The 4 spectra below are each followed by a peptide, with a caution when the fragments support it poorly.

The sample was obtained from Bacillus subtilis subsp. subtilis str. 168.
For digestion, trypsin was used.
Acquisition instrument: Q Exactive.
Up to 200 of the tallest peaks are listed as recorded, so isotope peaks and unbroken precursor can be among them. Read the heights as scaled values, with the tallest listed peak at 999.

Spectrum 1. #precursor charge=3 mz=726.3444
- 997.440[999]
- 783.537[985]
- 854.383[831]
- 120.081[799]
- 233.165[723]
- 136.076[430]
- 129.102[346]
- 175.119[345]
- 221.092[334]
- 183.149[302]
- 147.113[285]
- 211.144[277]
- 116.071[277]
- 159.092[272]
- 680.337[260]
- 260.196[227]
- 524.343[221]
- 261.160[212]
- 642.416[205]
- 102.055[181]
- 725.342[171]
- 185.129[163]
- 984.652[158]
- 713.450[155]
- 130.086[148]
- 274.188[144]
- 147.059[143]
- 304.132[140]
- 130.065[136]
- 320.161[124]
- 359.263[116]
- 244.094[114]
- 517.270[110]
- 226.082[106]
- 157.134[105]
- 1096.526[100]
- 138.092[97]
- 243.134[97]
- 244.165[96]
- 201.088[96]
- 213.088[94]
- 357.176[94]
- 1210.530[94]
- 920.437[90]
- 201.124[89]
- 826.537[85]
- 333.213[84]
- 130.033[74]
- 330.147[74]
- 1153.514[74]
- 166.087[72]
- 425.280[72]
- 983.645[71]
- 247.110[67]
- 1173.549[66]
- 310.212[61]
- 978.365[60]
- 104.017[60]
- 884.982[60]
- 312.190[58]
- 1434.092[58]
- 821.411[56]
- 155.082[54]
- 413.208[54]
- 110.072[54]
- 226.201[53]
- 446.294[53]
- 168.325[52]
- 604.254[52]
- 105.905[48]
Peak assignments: 102.055 [immonium E], 120.081 [immonium F], 136.076 [immonium Y], 175.119 [y1], 233.165 [a2], 261.160 [b2], 274.188 [y2], 357.176 [int(LEN)], 517.270 [y4], 680.337 [y5], 854.383 [y6], 997.440 [y7]
Possible sequences:
1. FIAETYLENVE[+14.0157]C[+71.0371]YNEVR	about even
Observed mass: 2176.011 Da

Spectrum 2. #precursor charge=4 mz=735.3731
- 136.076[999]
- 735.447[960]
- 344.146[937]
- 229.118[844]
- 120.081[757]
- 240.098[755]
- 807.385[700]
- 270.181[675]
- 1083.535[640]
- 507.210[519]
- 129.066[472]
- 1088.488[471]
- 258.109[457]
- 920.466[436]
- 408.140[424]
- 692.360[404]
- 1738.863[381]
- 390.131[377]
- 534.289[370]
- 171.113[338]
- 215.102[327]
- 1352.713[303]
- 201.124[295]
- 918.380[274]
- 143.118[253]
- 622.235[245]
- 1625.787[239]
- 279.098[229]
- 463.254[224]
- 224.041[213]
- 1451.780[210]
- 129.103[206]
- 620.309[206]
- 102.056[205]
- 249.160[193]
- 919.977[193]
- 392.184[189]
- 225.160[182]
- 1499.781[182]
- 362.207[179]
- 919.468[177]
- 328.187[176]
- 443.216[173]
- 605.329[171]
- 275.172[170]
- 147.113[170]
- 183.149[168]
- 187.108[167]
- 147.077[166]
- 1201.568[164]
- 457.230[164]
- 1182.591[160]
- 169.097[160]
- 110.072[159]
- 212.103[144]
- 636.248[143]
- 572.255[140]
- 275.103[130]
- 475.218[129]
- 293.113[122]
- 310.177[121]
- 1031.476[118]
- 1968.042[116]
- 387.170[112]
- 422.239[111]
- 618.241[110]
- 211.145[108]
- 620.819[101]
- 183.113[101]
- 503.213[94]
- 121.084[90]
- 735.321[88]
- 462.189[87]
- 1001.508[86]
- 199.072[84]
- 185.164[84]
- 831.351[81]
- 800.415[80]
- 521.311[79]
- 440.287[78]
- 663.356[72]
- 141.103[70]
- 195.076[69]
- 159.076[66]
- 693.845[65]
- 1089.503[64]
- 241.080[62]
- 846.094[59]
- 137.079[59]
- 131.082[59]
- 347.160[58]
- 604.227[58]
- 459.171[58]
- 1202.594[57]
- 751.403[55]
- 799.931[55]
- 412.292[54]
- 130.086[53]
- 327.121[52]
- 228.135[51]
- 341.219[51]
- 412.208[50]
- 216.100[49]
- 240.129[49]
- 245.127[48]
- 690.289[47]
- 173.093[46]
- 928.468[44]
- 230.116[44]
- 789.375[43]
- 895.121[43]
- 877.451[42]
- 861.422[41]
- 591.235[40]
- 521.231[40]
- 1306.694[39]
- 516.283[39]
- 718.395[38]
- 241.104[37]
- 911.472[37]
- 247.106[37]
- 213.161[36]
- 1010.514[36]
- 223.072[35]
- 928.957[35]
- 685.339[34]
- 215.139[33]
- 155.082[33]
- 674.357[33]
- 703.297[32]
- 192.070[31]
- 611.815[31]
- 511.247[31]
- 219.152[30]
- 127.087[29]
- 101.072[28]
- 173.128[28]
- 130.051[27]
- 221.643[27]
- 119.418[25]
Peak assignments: 101.072 [immonium Q], 102.056 [a1], 110.072 [immonium H], 120.081 [immonium F], 121.084 [immonium F M+1], 129.103 [y1-H2O], 130.086 [y1-NH3], 136.076 [immonium Y], 137.079 [immonium Y M+1], 147.113 [y1], 173.093 [y3-NH3++], 230.116 [a2], 240.098 [b2-H2O], 241.080 [b2-NH3], 241.104 [b2-H2O M+1], 258.109 [b2], 275.172 [y2], 328.187 [int(DLV)], 362.207 [y3], 387.170 [b3-H2O], 392.184 [int(YLD)], 463.254 [y4], 516.283 [y5-H2O], 534.289 [y5], 605.329 [y6], 692.360 [y7], 789.375 [y8-H2O], 807.385 [y8], 919.468 [b16-H2O++], 919.977 [b16-H2O++ M+1], 920.466 [y9], 1083.535 [y10], 1625.787 [b14-H2O], 1738.863 [b15-H2O]
Possible sequences:
1. EQFPILHQQVNGHDLVYLDSAATSQK	highly likely
Backbone bonds with an ion: 11 of 25; Observed mass: 2937.463 Da; Residues whose order the peaks leave open: E1-Q2, F3-V16

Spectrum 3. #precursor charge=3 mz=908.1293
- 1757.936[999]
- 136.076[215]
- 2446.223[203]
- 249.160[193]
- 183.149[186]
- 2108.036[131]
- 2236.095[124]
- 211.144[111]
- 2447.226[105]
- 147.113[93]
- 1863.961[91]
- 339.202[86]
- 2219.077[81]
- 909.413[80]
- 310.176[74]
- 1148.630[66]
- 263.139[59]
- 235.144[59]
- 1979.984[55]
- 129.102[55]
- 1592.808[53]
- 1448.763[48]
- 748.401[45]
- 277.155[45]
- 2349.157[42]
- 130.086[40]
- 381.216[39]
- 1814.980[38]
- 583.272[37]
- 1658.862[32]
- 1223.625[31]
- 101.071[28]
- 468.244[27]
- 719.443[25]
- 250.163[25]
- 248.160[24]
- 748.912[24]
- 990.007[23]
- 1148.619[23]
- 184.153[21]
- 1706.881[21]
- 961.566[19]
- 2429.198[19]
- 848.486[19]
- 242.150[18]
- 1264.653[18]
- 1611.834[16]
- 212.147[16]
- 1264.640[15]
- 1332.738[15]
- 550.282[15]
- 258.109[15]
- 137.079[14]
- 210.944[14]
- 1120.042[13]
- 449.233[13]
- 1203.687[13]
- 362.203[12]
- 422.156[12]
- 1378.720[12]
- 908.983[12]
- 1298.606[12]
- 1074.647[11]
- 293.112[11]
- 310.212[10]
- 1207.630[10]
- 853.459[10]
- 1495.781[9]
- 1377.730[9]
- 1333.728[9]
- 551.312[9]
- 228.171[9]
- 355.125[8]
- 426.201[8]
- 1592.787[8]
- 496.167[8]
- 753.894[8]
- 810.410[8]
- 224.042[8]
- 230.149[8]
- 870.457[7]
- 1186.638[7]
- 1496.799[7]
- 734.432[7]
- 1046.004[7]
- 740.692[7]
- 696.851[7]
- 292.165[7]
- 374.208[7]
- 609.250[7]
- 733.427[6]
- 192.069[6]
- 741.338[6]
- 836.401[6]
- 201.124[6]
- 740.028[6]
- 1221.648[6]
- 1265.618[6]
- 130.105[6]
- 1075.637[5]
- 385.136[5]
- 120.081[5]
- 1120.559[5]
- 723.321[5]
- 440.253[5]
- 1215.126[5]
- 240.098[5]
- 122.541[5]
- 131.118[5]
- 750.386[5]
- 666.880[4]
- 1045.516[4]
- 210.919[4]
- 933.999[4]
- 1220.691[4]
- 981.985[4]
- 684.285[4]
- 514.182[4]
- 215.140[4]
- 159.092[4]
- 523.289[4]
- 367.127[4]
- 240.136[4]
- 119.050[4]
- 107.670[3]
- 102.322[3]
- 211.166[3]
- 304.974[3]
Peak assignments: 101.071 [immonium Q], 129.102 [y1-H2O], 130.086 [y1-NH3], 130.105 [y1-H2O M+1], 136.076 [immonium Y], 137.079 [immonium Y M+1], 147.113 [y1], 230.149 [y2-H2O], 248.160 [y2], 249.160 [a2], 250.163 [a2 M+1], 277.155 [b2], 339.202 [int(PLQ)], 362.203 [y3], 374.208 [b3], 449.233 [y4], 468.244 [int(PLQE)], 550.282 [y5], 583.272 [int(PLQED)], 696.851 [y12++], 853.459 [y15++], 990.007 [y18++], 1045.516 [y19-H2O++], 1046.004 [y19-NH3++], 1148.630 [y10], 1223.625 [y22++], 1592.808 [y14], 1863.961 [y17], 2108.036 [y19], 2219.077 [y20-NH3], 2236.095 [y20], 2349.157 [y21], 2429.198 [y22-NH3], 2446.223 [y22], 2447.226 [y22 M+1]
Possible sequences:
1. YIPLQEDGTISLEDVRE(me)TVTSNTK	about even
2. YIPLQEDGTISLEDVR(me)ETVTSNTK	less likely
The fragments leave the site open.
Observed mass: 2721.366 Da

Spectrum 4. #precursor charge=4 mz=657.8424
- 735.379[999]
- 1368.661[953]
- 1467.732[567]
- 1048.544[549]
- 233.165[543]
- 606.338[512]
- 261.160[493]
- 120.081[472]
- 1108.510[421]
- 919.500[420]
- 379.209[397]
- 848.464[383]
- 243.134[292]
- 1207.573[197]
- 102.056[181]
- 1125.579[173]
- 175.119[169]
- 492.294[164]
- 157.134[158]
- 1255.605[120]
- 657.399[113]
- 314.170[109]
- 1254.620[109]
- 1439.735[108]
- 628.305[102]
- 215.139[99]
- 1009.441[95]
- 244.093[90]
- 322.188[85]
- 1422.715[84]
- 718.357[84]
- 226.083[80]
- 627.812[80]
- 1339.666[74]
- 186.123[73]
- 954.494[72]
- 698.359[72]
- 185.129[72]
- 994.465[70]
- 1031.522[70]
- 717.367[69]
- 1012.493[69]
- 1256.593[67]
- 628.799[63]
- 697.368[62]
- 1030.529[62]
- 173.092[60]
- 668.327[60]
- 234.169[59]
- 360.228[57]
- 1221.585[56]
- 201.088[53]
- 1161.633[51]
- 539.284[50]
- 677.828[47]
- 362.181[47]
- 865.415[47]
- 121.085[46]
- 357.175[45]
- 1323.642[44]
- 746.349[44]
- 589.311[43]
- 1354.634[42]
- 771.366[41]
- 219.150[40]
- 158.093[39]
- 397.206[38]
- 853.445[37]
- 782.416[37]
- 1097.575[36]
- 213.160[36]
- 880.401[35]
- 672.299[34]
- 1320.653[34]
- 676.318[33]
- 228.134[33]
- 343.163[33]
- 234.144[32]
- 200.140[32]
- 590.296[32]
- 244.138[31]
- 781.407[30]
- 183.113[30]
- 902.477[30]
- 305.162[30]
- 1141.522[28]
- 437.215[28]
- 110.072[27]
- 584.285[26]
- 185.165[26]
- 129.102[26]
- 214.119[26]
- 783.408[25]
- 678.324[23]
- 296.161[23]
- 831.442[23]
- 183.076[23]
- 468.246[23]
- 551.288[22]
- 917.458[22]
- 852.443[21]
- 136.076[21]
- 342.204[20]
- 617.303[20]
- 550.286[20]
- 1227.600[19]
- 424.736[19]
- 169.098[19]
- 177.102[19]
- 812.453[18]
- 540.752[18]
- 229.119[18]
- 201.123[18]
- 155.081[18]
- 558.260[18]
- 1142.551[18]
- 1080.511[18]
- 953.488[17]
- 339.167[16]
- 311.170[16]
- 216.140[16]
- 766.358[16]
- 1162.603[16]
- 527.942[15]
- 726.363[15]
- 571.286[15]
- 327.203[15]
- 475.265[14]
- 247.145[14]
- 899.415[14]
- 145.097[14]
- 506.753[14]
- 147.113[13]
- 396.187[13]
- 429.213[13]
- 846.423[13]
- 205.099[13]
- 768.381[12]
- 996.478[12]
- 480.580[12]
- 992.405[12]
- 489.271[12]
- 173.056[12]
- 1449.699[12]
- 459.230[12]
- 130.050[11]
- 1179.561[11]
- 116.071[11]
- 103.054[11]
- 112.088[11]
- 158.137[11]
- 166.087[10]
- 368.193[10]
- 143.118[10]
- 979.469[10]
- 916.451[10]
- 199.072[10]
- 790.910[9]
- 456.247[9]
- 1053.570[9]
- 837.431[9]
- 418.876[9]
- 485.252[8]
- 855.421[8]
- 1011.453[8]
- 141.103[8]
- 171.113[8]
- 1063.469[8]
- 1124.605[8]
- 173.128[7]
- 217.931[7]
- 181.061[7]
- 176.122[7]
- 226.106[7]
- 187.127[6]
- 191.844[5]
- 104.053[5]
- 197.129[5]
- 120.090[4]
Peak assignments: 102.056 [immonium E], 110.072 [immonium H], 112.088 [immonium R-NH3], 120.081 [immonium F], 121.085 [immonium F M+1], 143.118 [int(LG-CO)], 157.134 [int(AI-CO)], 158.093 [y1-NH3], 158.137 [int(AI-CO) M+1], 171.113 [int(LG)], 173.092 [int(EA-CO)], 175.119 [y1], 176.122 [y1 M+1], 177.102 [int(GF-CO)], 183.076 [int(EA-H2O)], 185.129 [int(AI)], 185.165 [int(VL-CO)], 186.123 [int(NV-CO)], 187.127 [int(NV-CO) M+1], 200.140 [int(NL-CO)], 201.088 [int(EA)], 201.123 [int(VE-CO)], 205.099 [int(GF)], 213.160 [int(VL)], 214.119 [int(NV)], 215.139 [int(IE-CO)], 216.140 [int(IE-CO) M+1], 219.150 [int(FV-CO)], 226.083 [int(EN-H2O)], 228.134 [int(NL)], 229.119 [int(VE)], 233.165 [a2], 234.169 [a2 M+1], 243.134 [int(IE)], 244.093 [int(EN)], 244.138 [int(IE) M+1], 247.145 [int(FV)], 261.160 [b2], 296.161 [int(LEA-H2O)], 305.162 [y2-NH3], 314.170 [int(LEA)], 322.188 [y2], 327.203 [int(NVL)], 339.167 [int(IEN-H2O)], 342.204 [int(VLE)], 343.163 [int(ENV)], 357.175 [int(IEN)], 360.228 [b3], 362.181 [y3-NH3], 368.193 [y6++], 379.209 [y3], 424.736 [y7++], 429.213 [int(PW(diox)I)], 437.215 [int(VEAH)], 456.247 [int(IENV)], 475.265 [y4-NH3], 489.271 [b4], 492.294 [y4], 506.753 [b8++], 558.260 [int(PW(diox)IE)], 589.311 [y5-NH3], 606.338 [y5], 627.812 [b10++], 672.299 [int(PW(diox)IEN)], 676.318 [b11-NH3++], 697.368 [b6], 717.367 [y6-H2O], 718.357 [y6-NH3], 735.379 [y6], 771.366 [int(PW(diox)IENV)], 790.910 [b13++], 831.442 [y7-NH3], 846.423 [b14-H2O++], 848.464 [y7], 902.477 [y8-NH3], 919.500 [y8], 1012.493 [b8], 1030.529 [y9-H2O], 1031.522 [y9-NH3], 1048.544 [y9], 1097.575 [a9], 1125.579 [b9], 1161.633 [y10], 1254.620 [b10], 1368.661 [b11], 1439.735 [a12], 1467.732 [b12]
Possible sequences:
1. IFVEAHPW(diox)IENVLEAIENLGFR	highly likely
Backbone bonds with an ion: 18 of 21; Observed mass: 2627.340 Da; Residues whose order the peaks leave open: I1-F2, A5-H6, P7-W8